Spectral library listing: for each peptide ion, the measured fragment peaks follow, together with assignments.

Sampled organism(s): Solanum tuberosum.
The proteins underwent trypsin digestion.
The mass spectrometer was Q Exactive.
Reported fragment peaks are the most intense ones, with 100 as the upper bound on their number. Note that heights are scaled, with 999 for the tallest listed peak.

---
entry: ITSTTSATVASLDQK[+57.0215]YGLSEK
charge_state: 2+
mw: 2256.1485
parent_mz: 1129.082
masses: [363.19, 486.25, 513.23, 531.24, 533.29, 614.27, 626.31, 644.32, 696.35, 727.36, 745.37, 844.43, 863.43, 881.47, 992.50, 1009.53, 1124.55, 1237.64, 1324.67, 1395.71, 1494.78, 1596.82, 1666.86, 1753.89]
heights: [16, 12, 20, 15, 39, 12, 17, 13, 89, 29, 44, 29, 27, 82, 65, 159, 184, 115, 519, 999, 460, 385, 325, 426]
assignment: ["y3", "b5-H2O", null, null, "y5", null, null, "b7-H2O", "y6", null, "b8-H2O", "b9-H2O", null, "y7", "y8-NH3", "y8", "y9", "y10", "y11", "y12", "y13", null, "y15", "y16"]
Match confidence: very likely, 90%